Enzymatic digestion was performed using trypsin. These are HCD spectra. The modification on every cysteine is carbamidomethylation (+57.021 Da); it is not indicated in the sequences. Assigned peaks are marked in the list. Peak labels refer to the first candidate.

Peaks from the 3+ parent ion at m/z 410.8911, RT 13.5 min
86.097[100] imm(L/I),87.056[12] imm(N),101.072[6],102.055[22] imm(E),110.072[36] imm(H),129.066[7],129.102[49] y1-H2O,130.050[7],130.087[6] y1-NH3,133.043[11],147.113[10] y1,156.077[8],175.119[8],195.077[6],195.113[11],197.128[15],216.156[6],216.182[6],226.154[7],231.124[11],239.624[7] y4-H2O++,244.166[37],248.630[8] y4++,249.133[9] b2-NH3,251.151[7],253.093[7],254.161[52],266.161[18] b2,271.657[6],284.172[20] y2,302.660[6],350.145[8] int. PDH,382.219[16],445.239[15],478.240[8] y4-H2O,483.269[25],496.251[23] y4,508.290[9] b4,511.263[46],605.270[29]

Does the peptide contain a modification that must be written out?
None.

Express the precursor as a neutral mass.
A neutral mass of 1229.651 Da follows from (m/z − 1.00728) × 3.

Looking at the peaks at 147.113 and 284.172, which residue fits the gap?
The spacing of 137.059 matches histidine (H), whose residue mass is 137.059.

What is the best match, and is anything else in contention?
* KHLEINPDHK (99%)
Another precursor seems to contribute: RPQEICSNPK (3+, m/z 410.21): y2 244.166, b2 254.161, b3 382.219, y4 445.239, b4 511.263, y5 605.270